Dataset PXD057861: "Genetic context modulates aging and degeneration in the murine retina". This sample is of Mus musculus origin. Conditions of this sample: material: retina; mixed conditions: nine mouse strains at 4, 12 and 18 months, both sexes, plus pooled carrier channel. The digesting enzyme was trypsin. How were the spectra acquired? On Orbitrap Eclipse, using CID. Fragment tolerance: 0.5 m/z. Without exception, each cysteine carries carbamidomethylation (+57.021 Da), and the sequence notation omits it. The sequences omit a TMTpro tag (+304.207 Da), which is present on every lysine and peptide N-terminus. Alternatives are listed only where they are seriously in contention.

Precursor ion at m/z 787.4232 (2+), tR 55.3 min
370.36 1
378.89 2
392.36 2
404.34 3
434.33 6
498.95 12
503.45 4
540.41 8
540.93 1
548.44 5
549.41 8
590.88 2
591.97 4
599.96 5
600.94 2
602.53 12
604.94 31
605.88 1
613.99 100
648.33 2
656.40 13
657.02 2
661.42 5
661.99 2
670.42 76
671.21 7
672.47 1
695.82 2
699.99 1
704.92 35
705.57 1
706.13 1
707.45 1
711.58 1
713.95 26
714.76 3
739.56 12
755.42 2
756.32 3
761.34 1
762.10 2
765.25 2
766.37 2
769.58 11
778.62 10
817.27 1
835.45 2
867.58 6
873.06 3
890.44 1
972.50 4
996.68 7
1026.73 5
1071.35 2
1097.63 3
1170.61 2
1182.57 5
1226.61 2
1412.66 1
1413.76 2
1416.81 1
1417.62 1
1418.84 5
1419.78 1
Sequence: VVVHQETEISE
Confidence: very high
Mass error: -0.1 ppm
Bonds covered: 10 of 10
Protein: Protein 4.1 (Epb41, P48193)
Organism: Mus musculus
Specificity: one end was not made by the enzyme
Residues the ladder does not order: none
Fragment matches:
370.36 1 unknown
378.89 2 unknown
392.36 2 unknown
404.34 3 b1
434.33 6 b5++
498.95 12 b6++
503.45 4 b2
540.41 8 b7-H2O++
540.93 1 unknown
548.44 5 unknown
549.41 8 b7++
590.88 2 unknown
591.97 4 unknown
599.96 5 unknown
600.94 2 unknown
602.53 12 b3
604.94 31 b8-H2O++
605.88 1 unknown
613.99 100 b8++
648.33 2 unknown
656.40 13 unknown
657.02 2 unknown
661.42 5 unknown
661.99 2 unknown
670.42 76 b9++
671.21 7 unknown
672.47 1 unknown
695.82 2 unknown
699.99 1 unknown
704.92 35 b10-H2O++
705.57 1 unknown
706.13 1 unknown
707.45 1 unknown
711.58 1 unknown
713.95 26 b10++
714.76 3 unknown
739.56 12 b4
755.42 2 unknown
756.32 3 unknown
761.34 1 unknown
762.10 2 unknown
765.25 2 unknown
766.37 2 unknown
769.58 11 unknown
778.62 10 parent-H2O++
817.27 1 unknown
835.45 2 unknown
867.58 6 b5
873.06 3 unknown
890.44 1 unknown
972.50 4 y8
996.68 7 b6
1026.73 5 unknown
1071.35 2 unknown
1097.63 3 b7
1170.61 2 y10
1182.57 5 unknown
1226.61 2 b8
1412.66 1 unknown
1413.76 2 unknown
1416.81 1 unknown
1417.62 1 unknown
1418.84 5 unknown
1419.78 1 unknown